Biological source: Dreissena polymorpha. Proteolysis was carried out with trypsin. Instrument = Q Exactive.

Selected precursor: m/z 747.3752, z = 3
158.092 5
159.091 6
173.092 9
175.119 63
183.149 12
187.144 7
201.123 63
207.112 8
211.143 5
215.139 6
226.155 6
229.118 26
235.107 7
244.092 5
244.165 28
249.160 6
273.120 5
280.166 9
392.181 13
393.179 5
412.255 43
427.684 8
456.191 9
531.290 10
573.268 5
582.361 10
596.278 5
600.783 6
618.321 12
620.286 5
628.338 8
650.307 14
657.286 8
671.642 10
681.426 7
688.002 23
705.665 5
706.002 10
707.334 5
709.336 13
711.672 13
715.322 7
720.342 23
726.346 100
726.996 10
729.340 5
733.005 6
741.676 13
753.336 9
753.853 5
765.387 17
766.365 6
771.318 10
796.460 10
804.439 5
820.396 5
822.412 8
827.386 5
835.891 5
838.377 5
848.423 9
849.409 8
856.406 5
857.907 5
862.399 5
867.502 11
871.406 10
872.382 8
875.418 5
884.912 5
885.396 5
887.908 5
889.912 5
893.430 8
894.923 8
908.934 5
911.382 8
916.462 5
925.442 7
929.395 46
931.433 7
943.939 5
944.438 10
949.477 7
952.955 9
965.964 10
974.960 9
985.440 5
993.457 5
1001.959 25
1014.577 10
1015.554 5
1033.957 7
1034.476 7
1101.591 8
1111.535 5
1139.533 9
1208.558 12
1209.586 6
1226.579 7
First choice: [Acetyl]-VDRDENTGPLSFADVGIPAPK
Confidence in the match: 0.99
Molecular formula: C98H154N26O34; Cleavages seen: 13 of 20; Protein match: DUF7789 domain-containing protein (DPMN_123011, A0A9D4GTL1); Residues: 2-22; Observed mass: 2239.104 Da; Order not shown by the fragments: V1-R3, D4-E5, P9-L10, G16-I17, P18-A19, P20-K21
Fragment ions: b8 = 929.40, y4 = 412.26, y2 = 244.17, a2 = 229.12, b11-H2O = 1208.56, y9 = 867.50, y8 = 796.46, y6 = 582.36, b6 = 771.32, y10 = 1014.58, b8-H2O++ = 456.19, b10 = 1139.53, y17-NH3++ = 848.42, b3++ = 207.11, b7-H2O++ = 427.68, y11 = 1101.59, b8-H2O = 911.38, b5 = 657.29, b7 = 872.38, b11 = 1226.58, y7 = 681.43, y2-H2O = 226.16, a10 = 1111.54, internal-NTG = 273.12